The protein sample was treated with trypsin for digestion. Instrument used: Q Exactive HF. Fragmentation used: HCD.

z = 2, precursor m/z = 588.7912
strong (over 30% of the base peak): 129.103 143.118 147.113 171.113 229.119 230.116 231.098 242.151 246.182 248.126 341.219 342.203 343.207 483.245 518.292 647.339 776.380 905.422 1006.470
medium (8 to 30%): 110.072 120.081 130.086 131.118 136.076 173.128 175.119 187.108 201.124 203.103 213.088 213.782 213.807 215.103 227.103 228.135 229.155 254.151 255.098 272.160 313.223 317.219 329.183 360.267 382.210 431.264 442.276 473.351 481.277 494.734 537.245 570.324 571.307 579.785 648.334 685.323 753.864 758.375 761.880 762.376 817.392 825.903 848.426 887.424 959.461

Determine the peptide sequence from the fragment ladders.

Precursor neutral mass is 1175.568 Da (m/z 588.7912, charge state 2+).

y ions, from the C-terminus, starting at water plus a proton (19.018):
y1 147.113: +128.095 = K
y2 246.182: +99.069 = V
y3 317.219: +71.037 = A
y4 431.264: +114.045 = N
y5 518.292: +87.028 = S
y6 647.339: +129.047 = E
y7 776.380: +129.041 = E
y8 905.422: +129.042 = E
y9 1006.470: +101.048 = T
Remaining mass between the last y ion and MH+: 170.11 = tentatively A + V, or G + L/I, order unknown

b-ion ladder, read starting at the N-terminus, from a single proton (1.007):
b2 171.113: +170.106 = tentatively A + V, or G + L/I, order unknown
b3 272.160: +101.047 = T

From these steps alone: <170.106>TEEESNAVK.

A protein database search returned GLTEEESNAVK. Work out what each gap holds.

GL accounts for the 170.106 gap (calc. 170.106).
The whole peptide comes to 1175.567 Da, against 1175.568 measured.

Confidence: very high, 99%
Matched peaks:
129.103 → y_1-H2O
130.086 → y_1-NH3
143.118 → a_2
147.113 → y_1
171.113 → b_2
229.155 → y_2-NH3
246.182 → y_2
254.151 → b_3-H2O
272.160 → b_3
317.219 → y_3
431.264 → y_4
494.734 → y_9-H2O^2+
518.292 → y_5
579.785 → p-H2O^2+
647.339 → y_6
758.375 → y_7-H2O
776.380 → y_7
905.422 → y_8
1006.470 → y_9